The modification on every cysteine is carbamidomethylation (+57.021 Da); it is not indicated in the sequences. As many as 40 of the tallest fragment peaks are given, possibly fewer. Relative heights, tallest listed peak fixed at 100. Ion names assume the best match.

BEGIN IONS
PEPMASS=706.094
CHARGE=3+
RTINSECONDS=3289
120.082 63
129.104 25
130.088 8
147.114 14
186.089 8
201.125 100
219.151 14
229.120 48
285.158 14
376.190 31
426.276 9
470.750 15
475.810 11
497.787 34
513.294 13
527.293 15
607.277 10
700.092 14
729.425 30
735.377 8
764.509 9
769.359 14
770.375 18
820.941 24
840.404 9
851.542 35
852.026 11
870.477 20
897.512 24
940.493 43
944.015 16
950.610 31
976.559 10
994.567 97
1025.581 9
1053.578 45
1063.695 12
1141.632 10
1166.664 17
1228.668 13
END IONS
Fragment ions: y1-H2O (129.104), y1-NH3 (130.088), y1 (147.114), y7^2+ (426.276), b9^2+ (470.750), y8^2+ (475.810), b10^2+ (527.293), prec-H2O^3+ (700.092), y6 (764.509), y7 (851.542), b9 (940.493), y8 (950.610), a10 (1025.581), b10 (1053.578), y9 (1063.695), b11 (1166.664)
Matches:
1) EGANREILGIIVSYKVKVK | 90%
Modified residues: none
Calculated mass: 2115.2416 Da
Bonds covered: 6 of 18
From protein: Beta-arrestin-1 (ARRB1, P49407)
Protein positions: 308-326
Organism: Homo sapiens
Precursor neutral mass: 2115.260 Da

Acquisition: The origin of the sample is Homo sapiens. The digestion used trypsin. Precursors were fragmented using HCD.